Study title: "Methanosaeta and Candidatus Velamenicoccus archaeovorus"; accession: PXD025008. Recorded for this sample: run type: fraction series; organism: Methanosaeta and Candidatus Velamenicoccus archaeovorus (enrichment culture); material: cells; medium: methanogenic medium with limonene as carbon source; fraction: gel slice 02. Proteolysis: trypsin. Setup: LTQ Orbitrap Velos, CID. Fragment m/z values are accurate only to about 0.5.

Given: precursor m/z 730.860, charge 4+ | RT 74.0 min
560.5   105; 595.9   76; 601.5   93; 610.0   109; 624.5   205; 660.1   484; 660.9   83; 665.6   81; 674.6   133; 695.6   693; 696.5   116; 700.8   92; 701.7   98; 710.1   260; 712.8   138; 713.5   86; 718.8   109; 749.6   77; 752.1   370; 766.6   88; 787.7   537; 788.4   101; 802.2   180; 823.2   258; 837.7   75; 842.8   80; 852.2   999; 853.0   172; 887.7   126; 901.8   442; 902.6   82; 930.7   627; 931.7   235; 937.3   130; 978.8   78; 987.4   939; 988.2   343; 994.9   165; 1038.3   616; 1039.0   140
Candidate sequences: {"TKGEGM(ox)ILSDAVEAIAAYDDGTIDLHAK": 0.90}
Modified residues: oxidation on M6; Elemental formula: C125H202N32O46S; Calculated mass: 2919.4172 Da; Explained intensity: 57%; Backbone bonds with an ion: 10 of 27; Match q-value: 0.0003; Observed mass: 2919.411 Da
Assigned peaks: b11²⁺ = 560.5; b12²⁺ = 610.0; y11²⁺ = 624.5; y12²⁺ = 660.1; b13²⁺ = 674.6; y13²⁺ = 695.6; b14²⁺ = 710.1; y14²⁺ = 752.1; b15²⁺ = 766.6; y15²⁺ = 787.7; b16²⁺ = 802.2; b17²⁺ = 837.7; y16²⁺ = 852.2; y17²⁺ or b26³⁺ = 901.8; y18²⁺ = 937.3; y19²⁺ = 994.9; y20²⁺ = 1038.3